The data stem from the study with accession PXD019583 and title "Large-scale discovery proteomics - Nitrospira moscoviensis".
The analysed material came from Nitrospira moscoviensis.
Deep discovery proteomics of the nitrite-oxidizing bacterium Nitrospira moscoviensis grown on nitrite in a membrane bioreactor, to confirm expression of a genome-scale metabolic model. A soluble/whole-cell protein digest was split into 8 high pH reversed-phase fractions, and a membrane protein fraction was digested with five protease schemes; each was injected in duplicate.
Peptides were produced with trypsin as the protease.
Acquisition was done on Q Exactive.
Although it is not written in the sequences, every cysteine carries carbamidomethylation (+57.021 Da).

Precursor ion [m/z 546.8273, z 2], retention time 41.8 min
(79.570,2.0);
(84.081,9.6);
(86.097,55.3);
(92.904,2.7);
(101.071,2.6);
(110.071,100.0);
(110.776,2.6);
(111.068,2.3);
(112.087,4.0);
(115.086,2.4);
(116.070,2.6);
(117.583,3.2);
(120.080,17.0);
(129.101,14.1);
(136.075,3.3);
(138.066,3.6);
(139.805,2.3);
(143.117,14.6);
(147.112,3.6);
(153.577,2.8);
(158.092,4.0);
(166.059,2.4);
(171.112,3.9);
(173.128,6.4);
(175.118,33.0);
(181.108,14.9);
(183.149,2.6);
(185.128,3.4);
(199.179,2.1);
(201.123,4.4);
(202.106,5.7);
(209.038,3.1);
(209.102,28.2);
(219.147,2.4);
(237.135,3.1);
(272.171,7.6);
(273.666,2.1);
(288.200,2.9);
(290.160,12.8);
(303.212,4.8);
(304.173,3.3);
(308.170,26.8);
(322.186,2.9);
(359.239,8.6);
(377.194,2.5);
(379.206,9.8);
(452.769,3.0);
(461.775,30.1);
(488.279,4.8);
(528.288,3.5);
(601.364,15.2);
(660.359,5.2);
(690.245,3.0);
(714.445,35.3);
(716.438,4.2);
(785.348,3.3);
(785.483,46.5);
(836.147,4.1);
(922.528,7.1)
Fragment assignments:
175.118 → y1 +R
288.200 → y2 +L
359.239 → y3 +A
488.279 → y4 +E
601.364 → y5 +I
714.445 → y6 +L
785.483 → y7 +A
461.775 → y8(2+) +H
171.112 → b2 +AV
308.170 → b3 +H
379.206 → b4 +A
158.092 → y1-NH3
452.769 → y8-H2O(2+)
290.160 → b3-H2O
143.117 → a2
181.108 → int. HA-CO
185.128 → int. AL
209.102 → int. HA
237.135 → int. VH
322.186 → int. HAL
86.097 → Imm-L/I
110.071 → Imm-H
112.087 → Imm-R-NH3
Suggested sequence: AVHALIEALR
Reliability: high
Molecular formula: C49H85N15O13 | Calculated monoisotopic mass: 1091.6451 Da | Precursor mass error: -4.6 ppm | Intensity explained: 75% | Source protein: HEAT repeat domain-containing protein (NITMOv2_4497, A0A0K2GIV6) | Position in protein: 35-44 | Taxon: Nitrospira moscoviensis